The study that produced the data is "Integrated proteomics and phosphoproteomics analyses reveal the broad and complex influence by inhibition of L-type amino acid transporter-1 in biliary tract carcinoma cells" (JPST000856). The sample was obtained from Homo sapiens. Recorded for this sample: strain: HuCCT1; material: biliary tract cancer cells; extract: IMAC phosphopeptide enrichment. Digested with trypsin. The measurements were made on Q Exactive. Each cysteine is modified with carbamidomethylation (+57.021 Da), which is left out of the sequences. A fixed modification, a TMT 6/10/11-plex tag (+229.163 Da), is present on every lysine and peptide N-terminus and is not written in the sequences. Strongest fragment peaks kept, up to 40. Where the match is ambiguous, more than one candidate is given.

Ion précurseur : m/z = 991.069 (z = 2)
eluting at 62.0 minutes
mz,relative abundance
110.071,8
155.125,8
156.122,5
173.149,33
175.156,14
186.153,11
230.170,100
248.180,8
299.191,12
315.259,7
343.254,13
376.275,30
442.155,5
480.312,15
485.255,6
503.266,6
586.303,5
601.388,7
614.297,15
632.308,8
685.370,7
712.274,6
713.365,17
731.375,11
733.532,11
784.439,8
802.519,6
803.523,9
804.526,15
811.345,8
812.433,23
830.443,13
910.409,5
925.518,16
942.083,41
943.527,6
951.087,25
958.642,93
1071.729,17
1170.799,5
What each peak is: 230.17 -> intact tag; 376.28 -> y1; 485.26 -> b3-H3PO4; 614.30 -> b4-H3PO4; 712.27 -> b4; 713.37 -> b5-H3PO4; 733.53 -> y2; 811.35 -> b5; 812.43 -> b6-H3PO4; 910.41 -> b6; 925.52 -> b7-H3PO4; 942.08 -> prec-H3PO4 2+; 958.64 -> y4; 1071.73 -> y5; 1170.80 -> y6
Candidate sequences:
* S(+79.97)GEEVVIPQKK, very high
PTMs: phosphorylation on S1; Monoisotopic mass: 1980.1265 Da; Backbone bonds with an ion: 6 of 10; From protein: Nucleolin (NCL, P19338); Position in protein: 42-52; Termini: one end was not made by the enzyme; Stretches of unproven order: S1-E4, P8-Q9